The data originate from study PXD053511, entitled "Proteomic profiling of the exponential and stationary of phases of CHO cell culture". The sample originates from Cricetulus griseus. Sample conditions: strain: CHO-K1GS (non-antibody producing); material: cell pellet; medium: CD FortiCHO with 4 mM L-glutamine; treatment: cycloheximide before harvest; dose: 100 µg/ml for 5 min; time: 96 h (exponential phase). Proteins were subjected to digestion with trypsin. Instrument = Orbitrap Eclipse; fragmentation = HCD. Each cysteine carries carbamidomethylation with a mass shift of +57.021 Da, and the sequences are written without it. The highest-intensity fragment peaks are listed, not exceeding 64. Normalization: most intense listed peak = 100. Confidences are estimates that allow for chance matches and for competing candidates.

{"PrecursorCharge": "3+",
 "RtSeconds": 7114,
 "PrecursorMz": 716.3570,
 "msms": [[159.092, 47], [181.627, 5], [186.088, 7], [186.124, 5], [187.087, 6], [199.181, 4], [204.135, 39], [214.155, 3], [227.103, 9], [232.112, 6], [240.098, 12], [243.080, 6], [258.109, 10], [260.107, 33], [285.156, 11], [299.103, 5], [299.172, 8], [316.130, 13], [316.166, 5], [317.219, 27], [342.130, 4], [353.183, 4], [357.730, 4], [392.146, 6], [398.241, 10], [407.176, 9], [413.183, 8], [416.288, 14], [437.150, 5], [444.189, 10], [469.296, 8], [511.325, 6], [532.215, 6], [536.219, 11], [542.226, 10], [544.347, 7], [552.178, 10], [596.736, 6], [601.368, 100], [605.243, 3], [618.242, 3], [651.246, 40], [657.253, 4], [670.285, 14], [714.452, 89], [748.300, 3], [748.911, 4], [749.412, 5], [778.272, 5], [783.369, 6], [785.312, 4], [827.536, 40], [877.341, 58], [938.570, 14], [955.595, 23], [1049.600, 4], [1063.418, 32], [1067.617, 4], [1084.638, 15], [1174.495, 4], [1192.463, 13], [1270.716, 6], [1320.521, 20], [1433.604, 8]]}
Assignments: 204.135 (y2), 317.219 (y3), 416.288 (y4), 544.347 (y5), 601.368 (y6), 714.452 (y7), 357.730 (y7 2+), 827.536 (y8), 955.595 (y9), 1084.638 (y10), 1270.716 (y11), 748.911 (y13 2+), 260.107 (b2), 407.176 (b3), 536.219 (b4), 651.246 (b5), 748.300 (b6), 877.341 (b7), 1063.418 (b8), 1192.463 (b9), 1320.521 (b10), 1433.604 (b11), 186.124 (y2-H2O), 938.570 (y9-NH3), 1067.617 (y10-NH3), 232.112 (a2), 186.088 (int(GQ)), 227.103 (int(PE)), 240.098 (int(EQ-H2O)), 258.109 (int(EQ)), 285.156 (int(GQV)), 299.172 (int(IGQ)), 316.130 (int(EW)), 342.130 (int(EDP)), 392.146 (int(FED)), 398.241 (int(IGQV)), 413.183 (int(PEW)), 437.150 (int(CFE)), 444.189 (int(WEQ)), 542.226 (int(PEWE)), 552.178 (int(CFED)), 670.285 (int(PEWEQ)), 783.369 (int(PEWEQL)), 159.092 (immonium W), 749.412 (y13 2+ iso1)
Proposed peptide: VCFEDPEWEQLIGQVLGK - 0.99
Modified residues: only the fixed ones; Theoretical neutral mass: 2146.0405 Da; Explained intensity: 90%; Bonds covered: 15 of 17; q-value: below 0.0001